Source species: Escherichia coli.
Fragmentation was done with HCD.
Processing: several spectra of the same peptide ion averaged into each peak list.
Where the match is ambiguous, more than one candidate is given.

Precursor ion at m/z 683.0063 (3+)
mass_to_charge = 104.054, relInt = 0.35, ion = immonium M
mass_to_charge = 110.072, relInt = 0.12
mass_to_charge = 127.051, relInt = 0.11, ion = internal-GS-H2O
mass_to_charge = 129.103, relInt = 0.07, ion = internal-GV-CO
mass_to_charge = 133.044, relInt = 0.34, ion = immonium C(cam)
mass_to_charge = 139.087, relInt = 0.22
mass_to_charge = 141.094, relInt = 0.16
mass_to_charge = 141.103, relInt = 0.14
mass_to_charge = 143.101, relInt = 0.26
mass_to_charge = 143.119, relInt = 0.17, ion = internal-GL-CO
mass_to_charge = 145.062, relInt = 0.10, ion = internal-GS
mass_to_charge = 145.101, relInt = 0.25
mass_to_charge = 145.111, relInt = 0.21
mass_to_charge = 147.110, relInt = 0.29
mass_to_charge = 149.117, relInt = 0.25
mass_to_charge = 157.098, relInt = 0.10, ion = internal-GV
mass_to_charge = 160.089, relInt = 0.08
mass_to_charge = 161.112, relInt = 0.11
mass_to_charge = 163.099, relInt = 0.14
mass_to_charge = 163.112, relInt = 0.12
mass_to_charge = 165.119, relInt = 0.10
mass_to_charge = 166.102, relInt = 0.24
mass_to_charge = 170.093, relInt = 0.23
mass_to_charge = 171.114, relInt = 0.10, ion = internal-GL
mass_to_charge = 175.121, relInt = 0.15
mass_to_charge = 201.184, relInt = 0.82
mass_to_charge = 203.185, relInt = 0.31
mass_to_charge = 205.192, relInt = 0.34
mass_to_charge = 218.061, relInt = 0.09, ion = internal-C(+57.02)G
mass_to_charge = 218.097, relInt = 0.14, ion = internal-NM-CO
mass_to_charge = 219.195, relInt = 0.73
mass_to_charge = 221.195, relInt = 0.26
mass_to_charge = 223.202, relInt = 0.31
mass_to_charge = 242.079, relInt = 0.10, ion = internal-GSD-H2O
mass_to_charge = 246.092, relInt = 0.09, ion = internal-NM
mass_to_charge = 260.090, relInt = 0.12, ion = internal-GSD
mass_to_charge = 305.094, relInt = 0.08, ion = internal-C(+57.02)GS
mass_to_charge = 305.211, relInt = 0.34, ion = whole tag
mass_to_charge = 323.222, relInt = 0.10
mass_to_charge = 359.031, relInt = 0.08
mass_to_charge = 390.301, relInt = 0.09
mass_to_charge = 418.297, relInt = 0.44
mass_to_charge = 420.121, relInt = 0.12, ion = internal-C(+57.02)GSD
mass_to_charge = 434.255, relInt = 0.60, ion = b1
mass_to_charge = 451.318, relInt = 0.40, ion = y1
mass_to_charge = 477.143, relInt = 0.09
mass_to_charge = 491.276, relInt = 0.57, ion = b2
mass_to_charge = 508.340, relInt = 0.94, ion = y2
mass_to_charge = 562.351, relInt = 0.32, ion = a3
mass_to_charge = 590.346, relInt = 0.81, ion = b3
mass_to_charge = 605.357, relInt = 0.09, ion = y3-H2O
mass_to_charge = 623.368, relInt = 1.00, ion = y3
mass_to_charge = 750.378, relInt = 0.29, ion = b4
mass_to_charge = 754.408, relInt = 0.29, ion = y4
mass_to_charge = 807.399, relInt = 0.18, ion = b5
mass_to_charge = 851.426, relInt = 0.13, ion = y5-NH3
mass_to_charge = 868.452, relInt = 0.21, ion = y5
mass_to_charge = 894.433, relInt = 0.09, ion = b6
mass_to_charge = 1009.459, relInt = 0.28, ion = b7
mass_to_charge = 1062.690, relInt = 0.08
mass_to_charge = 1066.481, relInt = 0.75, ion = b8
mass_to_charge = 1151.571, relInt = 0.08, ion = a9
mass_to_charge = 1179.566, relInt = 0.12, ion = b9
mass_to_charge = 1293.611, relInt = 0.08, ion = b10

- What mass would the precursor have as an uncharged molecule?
  With 1.00728 as the proton mass, (m/z − 1.00728) × 3 = 2045.997 Da.

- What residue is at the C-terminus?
  The residue is lysine (K).

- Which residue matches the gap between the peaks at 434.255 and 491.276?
  gap=57.021; residue=glycine (G); residue mass=57.021

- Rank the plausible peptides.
  (+304.21)-EGVC(+57.02)GSDGLNMN(+0.98)GK(+304.21)
P(correct): 99%

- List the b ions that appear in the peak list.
  b1, b2, b3, b4, b5, b6, b7, b8, b9 and b10.

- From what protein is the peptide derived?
  Succinate dehydrogenase iron-sulfur subunit (sdhB, P07014), residues 57 to 70.

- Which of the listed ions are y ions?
  y1, y2, y3, y4 and y5.

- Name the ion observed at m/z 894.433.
  The identity of the m/z 894.433 peak is b6: the first 6 residues (EGVCGS), charge 1+.